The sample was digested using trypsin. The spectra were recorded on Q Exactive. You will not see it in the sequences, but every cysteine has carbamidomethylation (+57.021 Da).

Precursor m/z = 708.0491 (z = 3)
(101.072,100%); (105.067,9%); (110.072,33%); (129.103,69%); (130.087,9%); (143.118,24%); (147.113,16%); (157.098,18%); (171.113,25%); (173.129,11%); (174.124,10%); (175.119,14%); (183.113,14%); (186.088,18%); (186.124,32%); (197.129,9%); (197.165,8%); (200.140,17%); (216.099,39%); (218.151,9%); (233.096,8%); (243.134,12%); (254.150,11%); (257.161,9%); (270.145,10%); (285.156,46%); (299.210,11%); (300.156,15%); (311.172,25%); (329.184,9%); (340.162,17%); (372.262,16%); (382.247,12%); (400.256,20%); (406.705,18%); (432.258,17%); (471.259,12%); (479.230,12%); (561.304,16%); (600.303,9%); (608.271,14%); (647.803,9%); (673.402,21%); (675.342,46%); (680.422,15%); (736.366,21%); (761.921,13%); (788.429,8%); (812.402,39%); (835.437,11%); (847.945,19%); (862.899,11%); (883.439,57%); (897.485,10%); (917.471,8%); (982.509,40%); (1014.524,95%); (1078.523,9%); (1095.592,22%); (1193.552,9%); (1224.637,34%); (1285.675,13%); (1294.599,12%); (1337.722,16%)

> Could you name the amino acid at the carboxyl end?
R = arginine.

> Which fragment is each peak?
175.119 → y1
432.258 → y4
561.304 → y5
675.342 → y6
812.402 → y7
406.705 → y7++
883.439 → y8
982.509 → y9
1095.592 → y10
1224.637 → y11
1337.722 → y12
761.921 → y14++
847.945 → y16++
897.485 → y17++
329.184 → b3
600.303 → b6
183.113 → b2-H2O
311.172 → b3-H2O
173.129 → a2
285.156 → internal-QVG
299.210 → internal-GKI
101.072 → imm(Q)
110.072 → imm(H)

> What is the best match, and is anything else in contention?
ISQVGDGKIEIVAHNELSGR
Probability: 0.99
Could also be: none